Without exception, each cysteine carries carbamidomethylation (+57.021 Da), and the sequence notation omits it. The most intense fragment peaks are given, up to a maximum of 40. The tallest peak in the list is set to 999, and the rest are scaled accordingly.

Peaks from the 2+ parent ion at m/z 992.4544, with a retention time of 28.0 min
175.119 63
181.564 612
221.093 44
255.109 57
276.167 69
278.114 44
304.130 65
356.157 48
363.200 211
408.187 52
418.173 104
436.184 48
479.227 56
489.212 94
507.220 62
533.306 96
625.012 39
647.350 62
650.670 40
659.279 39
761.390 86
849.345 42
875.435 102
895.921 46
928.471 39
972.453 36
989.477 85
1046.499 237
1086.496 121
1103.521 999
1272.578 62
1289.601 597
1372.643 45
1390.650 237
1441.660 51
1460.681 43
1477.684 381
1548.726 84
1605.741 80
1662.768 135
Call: SAYGGASTWGGNNNNK[Acetyl]STR 99%
Mods: acetylation on K16; Chemical formula: C81H122N28O31; Calculated monoisotopic mass: 1982.8831 Da; Precursor error: +5.6 ppm; From protein: Transcription elongation factor SPT5 (SPT5, P27692); Residues: 1009-1027; Neutral mass: 1982.894 Da; Order not fixed by the main ion series: S1-Y3
Marked peaks:
y1	175.119
internal YG	221.093
y2	276.167
internal YGG	278.114
b3-H2O	304.130
y3	363.200
a5	408.187
b5-H2O	418.173
b5	436.184
a6	479.227
b6-H2O	489.212
b6	507.220
y4	533.306
y5	647.350
y6	761.390
y7	875.435
y8-NH3	972.453
y8	989.477
y9	1046.499
y10-NH3	1086.496
y10	1103.521
y11-NH3	1272.578
y11	1289.601
y12-H2O	1372.643
y12	1390.650
y13	1477.684
y14	1548.726
y15	1605.741
y16	1662.768

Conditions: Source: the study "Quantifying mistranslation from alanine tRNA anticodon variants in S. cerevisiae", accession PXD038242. Species sampled: Saccharomyces cerevisiae. Sample details: material: cells; medium: medium lacking leucine and uracil. Protease: trypsin. The measurements used Orbitrap Eclipse as the mass spectrometer and HCD for fragmentation.